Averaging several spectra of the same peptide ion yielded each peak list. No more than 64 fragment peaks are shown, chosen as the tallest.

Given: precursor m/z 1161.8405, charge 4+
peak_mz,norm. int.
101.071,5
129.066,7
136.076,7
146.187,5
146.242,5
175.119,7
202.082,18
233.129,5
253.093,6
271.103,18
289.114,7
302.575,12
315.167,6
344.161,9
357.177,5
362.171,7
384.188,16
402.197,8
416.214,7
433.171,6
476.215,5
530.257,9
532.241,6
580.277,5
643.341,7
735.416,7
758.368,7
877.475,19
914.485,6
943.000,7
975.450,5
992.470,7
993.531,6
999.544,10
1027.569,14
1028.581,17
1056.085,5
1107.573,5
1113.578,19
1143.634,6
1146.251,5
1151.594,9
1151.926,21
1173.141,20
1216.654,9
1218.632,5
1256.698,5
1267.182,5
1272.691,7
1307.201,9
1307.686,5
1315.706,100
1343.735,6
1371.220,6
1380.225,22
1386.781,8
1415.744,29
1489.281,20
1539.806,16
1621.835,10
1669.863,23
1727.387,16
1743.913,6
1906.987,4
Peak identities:
175.119 y(1)
1256.698 y(12)
735.416 y(14)++
943.000 y(18)++
999.544 y(19)++
1056.085 y(20)++
1173.141 y(22)++
1216.654 y(23)++
1267.182 y(24)++
1315.706 y(25)++
877.475 y(25)+++
1380.225 y(26)++
1415.744 y(27)++
1489.281 y(28)++
1539.806 y(29)++
1669.863 y(31)++
1113.578 y(31)+++
1151.594 y(32)+++
202.082 b(2)
289.114 b(3)
402.197 b(4)
530.257 b(5)
643.341 b(6)
758.368 b(7)
992.470 b(9)
1307.201 y(25)-NH3++
1371.220 y(26)-H2O++
271.103 b(3)-H2O
384.188 b(4)-H2O
975.450 b(9)-NH3
129.066 internal AG
315.167 internal TVN
344.161 internal PYT-H2O
357.177 internal QLD
362.171 internal PYT
416.214 internal SSLQ
476.215 internal NPYT
580.277 internal PYTFA
101.071 imm. Q
136.076 imm. Y
1151.926 y(32)+++ isotope
1307.686 y(25)-NH3++ isotope
Ranked matches:
- NSSLQLDYATVNPYTFAEPTSPHIISAQEGRPIEALVMSAGLR (almost certain, 99%)
Share of listed intensity explained: 76%
Stretches of unproven order: N1-S2, Y8-A9, T10-V11, P13-Y14, P22-H23, S26-E29, G30-R31, P32-L42

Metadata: Sampled organism(s): Escherichia coli. Fragmentation used: HCD.